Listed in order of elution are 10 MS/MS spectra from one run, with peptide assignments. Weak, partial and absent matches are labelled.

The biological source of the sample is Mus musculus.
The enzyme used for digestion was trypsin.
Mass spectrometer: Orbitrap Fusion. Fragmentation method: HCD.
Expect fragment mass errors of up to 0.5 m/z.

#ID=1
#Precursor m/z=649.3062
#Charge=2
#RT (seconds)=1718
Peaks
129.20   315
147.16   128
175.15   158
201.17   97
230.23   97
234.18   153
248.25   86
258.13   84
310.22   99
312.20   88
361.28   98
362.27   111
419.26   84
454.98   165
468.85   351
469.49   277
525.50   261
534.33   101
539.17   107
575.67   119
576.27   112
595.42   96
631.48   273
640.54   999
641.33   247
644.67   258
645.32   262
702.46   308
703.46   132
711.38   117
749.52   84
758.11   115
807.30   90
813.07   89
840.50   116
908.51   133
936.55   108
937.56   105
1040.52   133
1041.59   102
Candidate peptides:
* QEAEEWYKSK: 99%
Mods: none; Molecular formula: C58H84N14O20; Monoisotopic mass: 1296.5986 Da; Precursor mass error: -0.6 ppm; Backbone bonds with an ion: 6 of 9; Stretches of unproven order: Q1-E2, A3-E4, W6-Y7
Explained peaks:
- 129.20: y1-H2O
- 147.16: y1
- 230.23: a2
- 234.18: y2
- 258.13: b2
- 312.20: b3-NH3
- 362.27: y3
- 576.27: b9²⁺ or y9-H2O²⁺
- 640.54: prec-H2O²⁺
- 711.38: y5
- 840.50: y6
- 936.55: b7
- 1040.52: y8
- 1041.59: y8 M+1

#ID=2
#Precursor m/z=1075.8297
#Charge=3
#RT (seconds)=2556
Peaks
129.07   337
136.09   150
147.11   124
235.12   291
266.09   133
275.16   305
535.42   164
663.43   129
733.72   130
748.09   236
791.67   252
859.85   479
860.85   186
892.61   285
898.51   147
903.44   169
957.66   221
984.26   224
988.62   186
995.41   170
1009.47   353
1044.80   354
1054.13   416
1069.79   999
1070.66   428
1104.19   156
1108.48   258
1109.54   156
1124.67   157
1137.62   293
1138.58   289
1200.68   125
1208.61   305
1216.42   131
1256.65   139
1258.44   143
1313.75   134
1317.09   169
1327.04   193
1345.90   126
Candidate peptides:
* YVSGKRPDYAPMESSDEEDEEFQFIKK selected as M+1: 90%
Mods: none; Molecular formula: C142H210N34O50S; Monoisotopic mass: 3223.4656 Da; Backbone bonds with an ion: 8 of 26; Protein's organism: Mus musculus; Stretches of unproven order: Y1-D8, Y9-A10, P11-E13, S15-D16, E17-F22, Q23-I25
Explained peaks:
- 129.07: y1-H2O
- 136.09: immonium Y
- 147.11: y1
- 235.12: a2
- 275.16: y2
- 535.42: y4 or b5
- 663.43: y5
- 748.09: b13²⁺
- 791.67: b14²⁺
- 892.61: b16²⁺
- 903.44: b8
- 984.26: b25³⁺
- 1044.80: y17²⁺
- 1069.79: prec-H2O³⁺
- 1137.62: b10
- 1345.90: y22²⁺ or b23²⁺

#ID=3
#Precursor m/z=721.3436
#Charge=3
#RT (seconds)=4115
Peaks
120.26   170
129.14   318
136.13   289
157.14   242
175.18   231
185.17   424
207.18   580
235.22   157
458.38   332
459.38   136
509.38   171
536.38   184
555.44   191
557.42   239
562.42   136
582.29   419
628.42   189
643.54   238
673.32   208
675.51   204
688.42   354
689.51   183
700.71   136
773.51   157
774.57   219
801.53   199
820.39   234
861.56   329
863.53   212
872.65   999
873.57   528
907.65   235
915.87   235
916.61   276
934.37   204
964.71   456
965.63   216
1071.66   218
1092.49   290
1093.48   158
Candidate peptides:
* SFPSPTQCSH(ox)CTS(-h2o)LMVGLIR: 20%
* SFPSPTQCSHCTS(-h2o)LM(ox)VGLIR: 5%
* SFPSPTQCS(-h2o)HCTSLM(ox)VGLIR: 5%
Same sequence; the site is what is uncertain.
Explained peaks for the leading candidate:
- 120.26: immonium F
- 157.14: y1-H2O
- 175.18: y1
- 207.18: a2
- 235.22: b2
- 458.38: y4
- 459.38: y4 M+1
- 557.42: y5
- 582.29: y16³⁺
- 643.54: y18³⁺
- 688.42: y6
- 689.51: y6 M+1
- 773.51: y14²⁺
- 801.53: y7
- 820.39: a8
- 863.53: y16-H2O²⁺
- 872.65: y16²⁺
- 915.87: y17²⁺
- 964.71: y18²⁺

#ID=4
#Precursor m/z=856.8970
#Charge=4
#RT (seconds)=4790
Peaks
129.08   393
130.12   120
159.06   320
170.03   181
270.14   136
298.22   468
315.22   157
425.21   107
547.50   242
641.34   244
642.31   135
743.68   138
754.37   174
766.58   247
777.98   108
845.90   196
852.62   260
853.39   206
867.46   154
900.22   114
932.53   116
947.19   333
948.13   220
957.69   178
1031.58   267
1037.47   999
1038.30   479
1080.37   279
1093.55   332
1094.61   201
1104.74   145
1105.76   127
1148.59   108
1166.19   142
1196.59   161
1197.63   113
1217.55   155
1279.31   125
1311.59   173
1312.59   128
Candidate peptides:
* WKGFSEEHNTWEPEKNLDCPELISEFMK selected as M+1: 80%
Explained peaks:
- 129.08: y1-H2O
- 159.06: immonium W
- 298.22: b2-NH3
- 315.22: b2
- 425.21: y3
- 547.50: y9²⁺
- 641.34: y5
- 642.31: y5 M+1
- 743.68: b18³⁺
- 754.37: y6
- 766.58: b12²⁺
- 777.98: b19³⁺
- 867.46: y7
- 947.19: y16²⁺
- 957.69: b24³⁺
- 1037.47: y26³⁺
- 1093.55: y9
- 1094.61: y9 M+1
- 1104.74: y18²⁺
- 1166.19: b19²⁺
- 1196.59: y10
- 1197.63: y10 M+1
- 1279.31: b21²⁺
- 1311.59: y11
- 1312.59: y11 M+1

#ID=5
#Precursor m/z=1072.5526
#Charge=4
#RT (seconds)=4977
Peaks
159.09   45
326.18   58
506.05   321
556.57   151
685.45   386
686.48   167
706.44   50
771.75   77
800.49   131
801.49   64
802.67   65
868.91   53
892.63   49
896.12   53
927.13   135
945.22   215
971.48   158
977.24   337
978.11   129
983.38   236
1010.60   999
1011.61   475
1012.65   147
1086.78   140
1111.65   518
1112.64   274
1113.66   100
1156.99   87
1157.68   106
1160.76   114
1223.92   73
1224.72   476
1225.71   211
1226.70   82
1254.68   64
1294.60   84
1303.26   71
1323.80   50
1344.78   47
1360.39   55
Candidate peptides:
* S(ph)PSPSVRTQETILQQRPSVFQGTNGTSVITPLDPTAQLR: 35%
* SPS(ph)PSVRTQETILQQRPSVFQGTNGTSVITPLDPTAQLR: 30%
* SPSPS(ph)VRTQETILQQRPSVFQGTNGTSVITPLDPTAQLR: 10%
Same sequence; the site is what is uncertain.
Explained peaks for the leading candidate:
- 506.05: y9²⁺
- 556.57: y10²⁺
- 685.45: y6
- 686.48: y6 M+1
- 800.49: y7
- 801.49: y7 M+1
- 892.63: y17²⁺
- 896.12: b16-H3PO4²⁺
- 927.13: b26-H3PO4³⁺
- 945.22: b16²⁺
- 1010.60: y9
- 1011.61: y9 M+1
- 1086.78: b19²⁺
- 1111.65: y10
- 1112.64: y10 M+1
- 1224.72: y11
- 1225.71: y11 M+1
- 1294.60: b23-H2O²⁺ or b23-NH3²⁺
- 1303.26: b23²⁺
- 1323.80: y12
- 1360.39: b24²⁺

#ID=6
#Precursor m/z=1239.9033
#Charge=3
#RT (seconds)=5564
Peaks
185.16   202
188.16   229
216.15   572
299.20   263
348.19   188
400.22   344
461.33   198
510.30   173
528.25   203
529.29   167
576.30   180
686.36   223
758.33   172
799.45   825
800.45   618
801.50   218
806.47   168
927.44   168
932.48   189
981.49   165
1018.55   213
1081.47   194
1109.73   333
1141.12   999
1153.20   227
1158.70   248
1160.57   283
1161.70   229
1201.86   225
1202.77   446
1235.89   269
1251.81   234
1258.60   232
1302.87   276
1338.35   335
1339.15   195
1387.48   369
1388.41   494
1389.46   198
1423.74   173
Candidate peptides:
* NTTTGASAAAVASLVSGPLSHSASFSSPMGS(ph)TEDLNSK: 65%
* NTTTGASAAAVASLVSGPLSHSASFSS(ph)PMGSTEDLNSK: 10%
Same sequence; the site is what is uncertain.
Explained peaks for the leading candidate:
- 188.16: a2
- 216.15: b2
- 299.20: b3-H2O
- 348.19: y3
- 400.22: b4-H2O
- 461.33: y4
- 528.25: b6-H2O
- 576.30: y5
- 686.36: b8-H2O
- 758.33: b9-NH3
- 806.47: y7
- 927.44: b11-H2O
- 932.48: y9-H3PO4 or y18-H3PO4²⁺
- 981.49: y18²⁺
- 1081.47: y20²⁺ or y21-H3PO4²⁺
- 1109.73: y22-H3PO4²⁺
- 1153.20: y23-H3PO4²⁺
- 1158.70: y22²⁺
- 1160.57: y11-H3PO4
- 1251.81: y24²⁺
- 1258.60: y11
- 1302.87: y26-H3PO4²⁺
- 1338.35: y27-H3PO4²⁺
- 1387.48: y27²⁺

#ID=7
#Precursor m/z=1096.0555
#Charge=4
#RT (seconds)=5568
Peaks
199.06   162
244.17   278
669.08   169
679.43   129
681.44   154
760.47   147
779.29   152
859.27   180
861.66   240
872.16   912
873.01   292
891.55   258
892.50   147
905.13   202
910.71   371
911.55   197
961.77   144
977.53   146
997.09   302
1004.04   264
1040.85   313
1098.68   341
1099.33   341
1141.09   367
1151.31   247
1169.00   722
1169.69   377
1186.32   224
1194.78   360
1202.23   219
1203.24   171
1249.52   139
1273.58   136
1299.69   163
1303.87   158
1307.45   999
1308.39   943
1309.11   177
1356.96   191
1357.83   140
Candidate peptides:
* ESSEDTEVPLPNKEIVPESGYSASIDEINEADLVRPLLPK selected as M+1: 35%
Explained peaks:
- 199.06: b2-H2O
- 244.17: y2
- 859.27: b8-H2O
- 861.66: y15²⁺
- 872.16: y24³⁺
- 905.13: y25³⁺
- 961.77: y17²⁺
- 997.09: y18²⁺
- 1040.85: y19²⁺ or b19²⁺
- 1098.68: y30³⁺
- 1151.31: b21²⁺
- 1169.00: y32³⁺
- 1194.78: b22²⁺
- 1273.58: b24²⁺
- 1307.45: y24²⁺
- 1356.96: y25²⁺

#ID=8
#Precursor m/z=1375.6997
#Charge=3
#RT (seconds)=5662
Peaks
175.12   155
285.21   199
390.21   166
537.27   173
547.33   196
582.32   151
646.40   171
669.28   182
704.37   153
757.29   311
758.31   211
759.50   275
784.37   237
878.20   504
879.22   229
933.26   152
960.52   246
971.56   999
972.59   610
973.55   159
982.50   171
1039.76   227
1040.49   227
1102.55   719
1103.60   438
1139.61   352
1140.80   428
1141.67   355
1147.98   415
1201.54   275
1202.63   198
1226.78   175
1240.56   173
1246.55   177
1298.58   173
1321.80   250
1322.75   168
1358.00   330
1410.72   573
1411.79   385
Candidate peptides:
* RQPSISDQQVSALPYSDQIQQPLTNQVMPDIVMLQR selected as M+1: 15%
* RQPSISDQQVSALPYSDQIQ(deam)QPLTNQVMPDIVMLQR: 15%
* RQPSISDQQVSALPYSDQIQQ(deam)PLTNQVMPDIVMLQR: 15%
* RQPSISDQQVSALPYSDQIQQPLTNQ(deam)VMPDIVMLQR: 10%
Explained peaks for the leading candidate:
- 175.12: y1
- 285.21: b2
- 547.33: y4
- 582.32: b5
- 646.40: y5
- 669.28: b6
- 759.50: y6
- 784.37: b7
- 878.20: y15²⁺
- 971.56: y8
- 972.59: y8 M+1
- 1040.49: b9
- 1102.55: y9
- 1103.60: y9 M+1
- 1139.61: b10
- 1201.54: y10
- 1202.63: y10 M+1
- 1358.00: y23²⁺
- 1410.72: b13
- 1411.79: b13 M+1

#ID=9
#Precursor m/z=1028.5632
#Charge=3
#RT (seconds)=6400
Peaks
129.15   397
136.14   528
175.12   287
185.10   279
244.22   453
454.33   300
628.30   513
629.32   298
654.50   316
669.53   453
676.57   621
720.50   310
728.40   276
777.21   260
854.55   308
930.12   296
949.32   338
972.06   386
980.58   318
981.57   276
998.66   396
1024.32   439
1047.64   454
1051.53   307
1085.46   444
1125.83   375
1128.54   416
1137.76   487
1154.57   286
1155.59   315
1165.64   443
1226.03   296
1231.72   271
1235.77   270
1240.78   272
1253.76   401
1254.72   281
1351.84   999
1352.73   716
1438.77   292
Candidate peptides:
* AMVNNVTPARAVTSLIN(deam)GGQSHLHIAVRR: 15%
* AMVNNVTPARAVTSLINGGQSHLHIAVRR selected as M+1: 15%
* AMVNNVTPARAVTSLINGGQ(deam)SHLHIAVRR: 5%
Explained peaks for the leading candidate:
- 175.12: y1
- 185.10: b2-H2O
- 998.66: b20²⁺
- 1125.83: b11
- 1235.77: b24²⁺

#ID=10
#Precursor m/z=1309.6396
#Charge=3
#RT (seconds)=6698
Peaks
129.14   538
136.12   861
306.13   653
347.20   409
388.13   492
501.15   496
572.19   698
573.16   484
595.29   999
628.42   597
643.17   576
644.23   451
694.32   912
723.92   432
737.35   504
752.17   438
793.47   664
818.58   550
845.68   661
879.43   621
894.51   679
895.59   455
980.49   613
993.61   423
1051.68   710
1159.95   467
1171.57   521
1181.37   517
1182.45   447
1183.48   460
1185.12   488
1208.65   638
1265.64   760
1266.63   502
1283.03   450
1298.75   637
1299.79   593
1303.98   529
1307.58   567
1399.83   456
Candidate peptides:
* LYAVEKNPNAVVTLENWQFEEWGSQVTVVSSDMR selected as M+1: 60%
* LYAVEKNPNAVVTLEN(deam)WQFEEWGSQVTVVSSDMR: 10%
* LYAVEKNPNAVVTLENWQ(deam)FEEWGSQVTVVSSDMR: 10%
Protein's organism: Mus musculus
Explained peaks for the leading candidate:
- 136.12: immonium Y
- 306.13: y2
- 595.29: y5
- 694.32: y6
- 793.47: y7
- 818.58: b7
- 894.51: y8
- 895.59: y8 M+1
- 993.61: y9
- 1208.65: y11
- 1265.64: y12
- 1266.63: y12 M+1
- 1298.75: b12
- 1299.79: b12 M+1
- 1399.83: b13